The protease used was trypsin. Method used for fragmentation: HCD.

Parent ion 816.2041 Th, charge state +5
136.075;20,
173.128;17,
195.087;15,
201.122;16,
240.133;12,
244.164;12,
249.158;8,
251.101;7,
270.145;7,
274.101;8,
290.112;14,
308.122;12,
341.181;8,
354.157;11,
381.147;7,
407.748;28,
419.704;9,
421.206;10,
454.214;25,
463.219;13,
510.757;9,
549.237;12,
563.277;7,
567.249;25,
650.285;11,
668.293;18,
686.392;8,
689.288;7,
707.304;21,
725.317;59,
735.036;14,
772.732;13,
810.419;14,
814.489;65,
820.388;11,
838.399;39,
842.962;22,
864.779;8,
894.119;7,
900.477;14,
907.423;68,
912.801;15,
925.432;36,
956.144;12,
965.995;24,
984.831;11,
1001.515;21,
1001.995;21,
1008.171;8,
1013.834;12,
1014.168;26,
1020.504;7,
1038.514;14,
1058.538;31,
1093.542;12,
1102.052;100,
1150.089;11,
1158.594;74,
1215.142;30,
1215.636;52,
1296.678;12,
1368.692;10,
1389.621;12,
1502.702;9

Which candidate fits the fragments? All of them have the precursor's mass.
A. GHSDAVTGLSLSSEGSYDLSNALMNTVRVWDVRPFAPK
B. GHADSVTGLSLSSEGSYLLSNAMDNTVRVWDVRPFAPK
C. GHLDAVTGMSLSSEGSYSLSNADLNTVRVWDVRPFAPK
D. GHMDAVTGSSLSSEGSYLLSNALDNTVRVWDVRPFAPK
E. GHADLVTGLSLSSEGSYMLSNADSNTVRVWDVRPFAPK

Candidate B. Matching b and y ions: 22 for A, 29 for B, 5 for C, 6 for D and 6 for E.

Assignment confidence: 0.99
Labelled peaks:
1102.052 y19++
1158.594 y20++
907.423 b10-H2O
814.489 y7
725.317 b8
1215.636 y21++ 13C
838.399 b9
925.432 b10
1058.538 y18++
1215.142 y21++
407.748 y7++
1014.168 y27+++ 13C
567.249 b6
454.214 b10-H2O++
965.995 y16++
842.962 y14++
1001.515 y17++
707.304 b8-H2O
136.075 imm Y
668.293 b7
173.128 int. VT-CO
201.122 int. VT
195.087 b2
912.801 y24+++
735.036 y19+++
1038.514 b11
900.477 y15++
810.419 y21+++
290.112 int. GSY-H2O
463.219 b10++
772.732 y20+++
1013.834 y27+++
244.164 y2
549.237 b6-H2O
308.122 int. GSY
1093.542 y19-NH3++
650.285 b7-H2O
1150.089 y20-NH3++
354.157 b8-H2O++
820.388 b9-H2O
1368.692 y24++
421.206 int. GSYL
510.757 b11-H2O++
419.704 b9++
864.779 y22+++
274.101 int. ADS
1020.504 b11-H2O
563.277 b12++
381.147 b4
251.101 int. SY